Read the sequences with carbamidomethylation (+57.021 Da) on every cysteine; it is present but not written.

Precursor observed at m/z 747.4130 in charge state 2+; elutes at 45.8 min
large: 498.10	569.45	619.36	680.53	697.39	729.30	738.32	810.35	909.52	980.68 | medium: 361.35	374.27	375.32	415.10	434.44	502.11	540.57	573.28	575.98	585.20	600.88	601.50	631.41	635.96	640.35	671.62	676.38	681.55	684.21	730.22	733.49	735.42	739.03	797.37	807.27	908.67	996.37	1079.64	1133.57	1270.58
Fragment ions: {"361.35": "y3+", "415.10": "b4+", "498.10": "y4+", "540.57": "y10++", "569.45": "y5+", "575.98": "y11++", "585.20": "b6+", "635.96": "b12++", "640.35": "y12++", "671.62": "b13++", "684.21": "b7+", "697.39": "y6+", "738.32": "p-H2O++", "797.37": "b8+", "810.35": "y7+", "909.52": "y8+", "980.68": "y9+", "996.37": "b10+", "1079.64": "y10+", "1133.57": "b11+", "1270.58": "b12+"}
Sequence: VDEAVAVLQAHHAK(+6)
Reliability: 99%
Mods: a heavy SILAC label on K14
Formula: C59[13C]6H106N20O20
Mass error: +1.4 ppm
Protein's organism: Mus musculus
Neutral mass: 1492.811 Da

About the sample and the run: Source organism: Mus musculus. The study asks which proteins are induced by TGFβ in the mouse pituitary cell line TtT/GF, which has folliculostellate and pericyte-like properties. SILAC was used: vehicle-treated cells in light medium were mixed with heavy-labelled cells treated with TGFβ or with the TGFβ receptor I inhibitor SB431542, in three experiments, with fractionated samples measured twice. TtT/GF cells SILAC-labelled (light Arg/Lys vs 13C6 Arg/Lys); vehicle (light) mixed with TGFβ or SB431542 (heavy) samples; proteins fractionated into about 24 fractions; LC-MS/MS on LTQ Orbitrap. The sample: strain: TtT/GF; material: cultured cells; silac mix: vehicle (light) and TGFβ (heavy); fraction: fraction 12. Proteins were proteolysed with trypsin. Note that the instrument was LTQ Orbitrap. Expect fragment mass errors of up to 0.5 m/z.